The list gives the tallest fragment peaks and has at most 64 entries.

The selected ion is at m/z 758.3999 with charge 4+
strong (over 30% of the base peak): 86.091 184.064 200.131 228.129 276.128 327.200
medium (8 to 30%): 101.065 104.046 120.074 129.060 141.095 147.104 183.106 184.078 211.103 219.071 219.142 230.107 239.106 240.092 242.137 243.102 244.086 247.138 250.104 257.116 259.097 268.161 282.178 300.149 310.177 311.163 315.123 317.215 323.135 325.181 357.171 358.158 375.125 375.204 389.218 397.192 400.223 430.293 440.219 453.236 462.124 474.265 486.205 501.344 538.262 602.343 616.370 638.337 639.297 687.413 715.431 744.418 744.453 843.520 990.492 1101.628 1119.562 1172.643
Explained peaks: [(317.22, "y3 +GIK"), (501.34, "y5 +AL"), (616.37, "y6 +D"), (687.41, "y7 +A"), (744.42, "y8 +G"), (990.49, "y10 +DM"), (327.20, "b3 +NLV"), (474.27, "b4 +F"), (310.18, "b3-NH3")]
Peptide: NLVFQIGANATQQISVNIEDMGADALGIK, 90%
Modifications: none
Molecular formula: C131H216N36O44S
Calculated mass: 3029.5492 Da
Backbone bonds with an ion: 8 of 28
Protein: Flagellin (hag, P02968)
Residues the ladder does not order: N1-V3, Q5-E19, D20-M21, A25-L26, G27-K29

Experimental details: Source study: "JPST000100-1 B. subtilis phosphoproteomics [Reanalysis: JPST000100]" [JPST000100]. The biological material was derived from Bacillus subtilis. Conditions of this sample: extract: phosphopeptide enrichment. Cleaved with trypsin. For these measurements the instrument was TripleTOF 5600.